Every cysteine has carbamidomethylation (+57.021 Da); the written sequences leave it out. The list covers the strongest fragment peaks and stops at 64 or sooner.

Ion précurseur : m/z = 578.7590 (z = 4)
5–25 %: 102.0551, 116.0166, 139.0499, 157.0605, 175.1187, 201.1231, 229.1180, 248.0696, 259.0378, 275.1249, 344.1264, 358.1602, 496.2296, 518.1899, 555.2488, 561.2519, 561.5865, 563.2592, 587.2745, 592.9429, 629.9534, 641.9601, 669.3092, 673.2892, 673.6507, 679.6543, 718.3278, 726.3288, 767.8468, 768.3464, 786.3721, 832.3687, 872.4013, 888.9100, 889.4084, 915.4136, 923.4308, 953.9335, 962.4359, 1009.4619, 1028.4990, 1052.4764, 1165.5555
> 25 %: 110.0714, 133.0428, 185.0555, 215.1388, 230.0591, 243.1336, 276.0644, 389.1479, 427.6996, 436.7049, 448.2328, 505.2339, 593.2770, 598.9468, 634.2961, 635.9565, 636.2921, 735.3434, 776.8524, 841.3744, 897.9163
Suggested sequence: CDLELETNGRDHHTADLCR
Confidence: 0.99
PTMs: only the fixed ones; Chemical formula: C91H146N32O35S2; Calculated mass: 2311.0070 Da; Precursor error: -0.0 ppm; Matched intensity: 73%; Bond coverage: 14 of 18; Source protein: Protein-glutamine gamma-glutamyltransferase 2 (TGM2, P21980); Protein positions: 10-28; Precursor neutral mass: 2311.007 Da
Marked peaks:
175.12,y1 +R
448.23,y3 +LC
563.26,y4 +D
634.30,y5 +A
735.34,y6 +T
872.40,y7 +H
436.70,y7^2
1009.46,y8 +H
505.23,y8^2
669.31,y11^2 +GRD
726.33,y12^2 +N
776.85,y13^2 +T
841.37,y14^2 +E
561.25,y14^3
897.92,y15^2 +L
598.95,y15^3
962.44,y16^2 +E
641.96,y16^3
679.65,y17^3 +L
276.06,b2 +CD
389.15,b3 +L
518.19,b4 +E
427.70,y7-H2O^2
496.23,y8-H2O^2
767.85,y13-H2O^2
768.35,y13-NH3^2
832.37,y14-H2O^2
888.91,y15-H2O^2
889.41,y15-NH3^2
133.04,a1
248.07,a2
201.12,internal DL-CO
215.14,internal LE-CO
229.12,internal DL
243.13,internal LE
275.12,internal HH
358.16,internal DLE
102.06,imm E
110.07,imm H
561.59,y14^3 isotope

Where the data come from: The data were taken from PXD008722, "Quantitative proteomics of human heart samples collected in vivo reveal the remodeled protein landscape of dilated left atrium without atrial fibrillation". This sample is of Homo sapiens origin. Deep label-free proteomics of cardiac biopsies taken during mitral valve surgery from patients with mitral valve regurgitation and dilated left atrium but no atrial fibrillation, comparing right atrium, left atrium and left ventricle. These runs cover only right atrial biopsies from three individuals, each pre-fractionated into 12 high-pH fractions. Sample details: material: right atrium biopsy; clinical group: mitral valve regurgitation; fraction: 4. Enzyme: trypsin. Fragmentation by HCD; spectra measured on Q Exactive.